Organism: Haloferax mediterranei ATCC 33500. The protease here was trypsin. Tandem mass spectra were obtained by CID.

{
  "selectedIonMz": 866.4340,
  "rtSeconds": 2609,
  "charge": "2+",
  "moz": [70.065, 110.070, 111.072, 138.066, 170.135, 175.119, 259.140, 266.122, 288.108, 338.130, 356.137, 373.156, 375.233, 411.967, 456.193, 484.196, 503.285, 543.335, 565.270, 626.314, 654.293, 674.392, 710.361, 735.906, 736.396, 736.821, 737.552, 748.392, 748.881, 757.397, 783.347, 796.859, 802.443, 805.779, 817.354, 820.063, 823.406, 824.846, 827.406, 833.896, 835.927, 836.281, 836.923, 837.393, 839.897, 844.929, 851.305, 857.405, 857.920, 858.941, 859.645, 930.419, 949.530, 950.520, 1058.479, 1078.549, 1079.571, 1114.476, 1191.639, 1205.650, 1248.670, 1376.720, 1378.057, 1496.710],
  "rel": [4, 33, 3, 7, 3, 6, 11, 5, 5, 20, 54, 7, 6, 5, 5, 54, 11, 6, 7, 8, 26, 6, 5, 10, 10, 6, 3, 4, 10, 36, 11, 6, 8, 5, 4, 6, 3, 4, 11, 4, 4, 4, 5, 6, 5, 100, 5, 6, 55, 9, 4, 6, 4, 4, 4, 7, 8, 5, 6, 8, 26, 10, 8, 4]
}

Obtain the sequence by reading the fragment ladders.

Charge 2+ and m/z 866.4340 put the neutral mass of the precursor at 1730.853 Da.

With water plus a proton (19.018) as the starting point, the y ladder from the C-terminus reads:
y1 175.119: +156.101 = R
y3 375.233: +200.114 = a gap (could be L/I + S, or T + V, in either order)
y4 503.285: +128.052 = Q
y5 674.392: +171.107 = K(+43.01)
y6 802.443: +128.051 = Q
y7 949.530: +147.087 = F
y9 1191.639: +242.109 = a gap (could be E + L/I, or N + Q, in either order)
y10 1248.670: +57.031 = G
y11 1376.720: +128.050 = Q
Last y -> MH+ (whole peptide): 355.14 = unidentified residues

b ladder, read from the N-terminal end, beginning with a proton (1.007):
b ion 356.137: +355.130 = unidentified residues
b ion 484.196: +128.059 = Q
b ion 654.293: +170.097 = a gap (could be A + V, or G + L/I, in either order)
b ion 783.347: +129.054 = E
b ion 930.419: +147.072 = F
b ion 1058.479: +128.060 = Q

Given the precursor mass, the b ion at 654.293 and the y ion at 1191.639 break bonds that are 113.06 apart: L/I

Putting the steps together: <gap 355.130>QGLEFQK[Carbamyl]Q<gap 200.114>R. This is not a full sequence. L = Leu or Ile.

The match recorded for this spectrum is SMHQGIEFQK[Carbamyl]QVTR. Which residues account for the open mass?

SMH accounts for the 355.130 gap (calc. 355.131).
VT accounts for the 200.114 gap (calc. 200.116).
Peptide mass: 1730.852 Da (calculated).

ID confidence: probable
Fragment ions:
175.119	y1
375.233	y3
503.285	y4
674.392	y5
802.443	y6
949.530	y7
1078.549	y8
1191.639	y9
1248.670	y10
1376.720	y11
757.397	y12^2
356.137	b3
484.196	b4
654.293	b6
783.347	b7
930.419	b8
1058.479	b9
259.140	y2-17
748.392	y12-18^2
748.881	y12-17^2
338.130	b3-18
857.920	parent-17^2
266.122	internal-HQ
110.070	imm. H
111.072	imm. H iso1